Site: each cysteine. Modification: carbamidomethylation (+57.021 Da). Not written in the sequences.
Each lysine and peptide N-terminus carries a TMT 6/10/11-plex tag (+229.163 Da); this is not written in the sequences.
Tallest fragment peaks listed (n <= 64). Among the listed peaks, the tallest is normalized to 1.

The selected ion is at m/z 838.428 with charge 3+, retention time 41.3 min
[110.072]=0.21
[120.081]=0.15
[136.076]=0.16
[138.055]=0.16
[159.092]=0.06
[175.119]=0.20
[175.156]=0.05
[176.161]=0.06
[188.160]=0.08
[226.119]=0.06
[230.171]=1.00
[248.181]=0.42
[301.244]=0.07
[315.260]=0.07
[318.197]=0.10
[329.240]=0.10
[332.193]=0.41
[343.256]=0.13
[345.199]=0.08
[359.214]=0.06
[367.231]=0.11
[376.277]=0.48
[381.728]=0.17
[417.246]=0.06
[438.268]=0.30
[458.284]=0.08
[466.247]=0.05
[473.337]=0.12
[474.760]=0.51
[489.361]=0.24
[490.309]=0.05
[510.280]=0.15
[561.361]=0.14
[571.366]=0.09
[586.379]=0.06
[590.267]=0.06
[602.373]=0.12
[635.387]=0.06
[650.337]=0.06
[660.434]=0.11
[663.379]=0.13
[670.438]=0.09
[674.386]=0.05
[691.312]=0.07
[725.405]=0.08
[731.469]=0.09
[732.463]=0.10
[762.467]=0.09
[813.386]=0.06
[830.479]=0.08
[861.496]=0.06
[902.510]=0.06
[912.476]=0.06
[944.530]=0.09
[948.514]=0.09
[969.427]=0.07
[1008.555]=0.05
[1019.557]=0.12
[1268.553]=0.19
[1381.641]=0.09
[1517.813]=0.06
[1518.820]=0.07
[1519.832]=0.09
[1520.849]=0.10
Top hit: HAPQVADAILGNQMFTHYDR
Confidence: very high
Runners-up: nothing close
Molecular formula: C108[13C]4H170N31[15N]O32S
Theoretical neutral mass: 2512.2484 Da
Share of listed intensity explained: 50%
Bond coverage: 13 of 19
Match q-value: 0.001
Measured neutral mass: 2512.262 Da
Stretches of unproven order: P3-Q4, G11-Q13, M14-F15, H17-D19
Peak labels:
* 230.171 = cleaved tag
* 474.760 = b7 2+
* 332.193 = b4 2+
* 438.268 = b2
* 110.072 = immonium H
* 175.119 = y1
* 1268.553 = y10
* 381.728 = b5 2+
* 136.076 = immonium Y
* 120.081 = immonium F
* 510.280 = b8 2+
* 663.379 = b4
* 1019.557 = b8
* 367.231 = b1
* 1381.641 = y11
* 948.514 = b7
* 691.312 = y5
* 969.427 = y7
* 417.246 = b6 2+
* 635.387 = a4
* 590.267 = y4
* 466.247 = b7-NH3 2+

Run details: The biological source of the sample is Homo sapiens. Sample details: run type: fraction series; material: synovial tissue; mixed groups: rheumatoid arthritis pools and osteoarthritis pools; extract: high pH reversed-phase peptide fraction. Proteins were proteolysed with trypsin. Instrument: Q Exactive, HCD.